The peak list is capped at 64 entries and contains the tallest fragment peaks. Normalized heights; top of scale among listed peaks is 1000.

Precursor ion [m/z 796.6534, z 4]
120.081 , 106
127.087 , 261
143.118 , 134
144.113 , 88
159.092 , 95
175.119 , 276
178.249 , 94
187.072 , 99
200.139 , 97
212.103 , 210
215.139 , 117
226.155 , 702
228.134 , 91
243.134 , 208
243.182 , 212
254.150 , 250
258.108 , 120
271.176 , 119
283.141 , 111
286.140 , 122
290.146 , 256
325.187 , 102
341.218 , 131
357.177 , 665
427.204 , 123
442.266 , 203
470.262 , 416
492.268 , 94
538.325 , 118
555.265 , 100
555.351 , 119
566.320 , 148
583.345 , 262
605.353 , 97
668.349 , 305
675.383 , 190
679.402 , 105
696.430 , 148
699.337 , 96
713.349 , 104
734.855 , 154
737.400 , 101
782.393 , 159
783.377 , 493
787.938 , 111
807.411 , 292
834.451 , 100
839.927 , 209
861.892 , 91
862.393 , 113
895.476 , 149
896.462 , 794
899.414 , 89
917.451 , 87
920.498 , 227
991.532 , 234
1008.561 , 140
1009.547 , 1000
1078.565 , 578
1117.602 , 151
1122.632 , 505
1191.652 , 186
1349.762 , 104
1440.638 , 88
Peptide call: K(carb)VADALTNAVAHVDDM(ox)PNALSALSDLHAHK
Probability: 30%
Other contenders: (carb)-KVADALTNAVAHVDDM(ox)PNALSALSDLHAHK 10%
The peaks do not settle the modification site.
Assignments (first sequence): 492.268 -> y4, 605.353 -> y5, 807.411 -> y7, 920.498 -> y8, 991.532 -> y9, 1078.565 -> y10, 1191.652 -> y11, 737.400 -> y14²⁺, 271.176 -> b2, 782.393 -> b15²⁺, 254.150 -> b2-NH3, 127.087 -> b2-H2O²⁺, 325.187 -> b3-NH3, 144.113 -> a1, 243.182 -> a2, 258.108 -> int(ADA), 283.141 -> int(PNA), 286.140 -> int(VAD), 357.177 -> int(VADA)

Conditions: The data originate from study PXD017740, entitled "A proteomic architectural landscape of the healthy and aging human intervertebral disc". Taxonomy: Homo sapiens. Conditions of this sample: material: intervertebral disc; extract: 4M guanidine hydrochloride extract, tryptic peptides; fraction: high pH reversed-phase fraction 2. The digestion used trypsin. Setup: Orbitrap Fusion Lumos, HCD.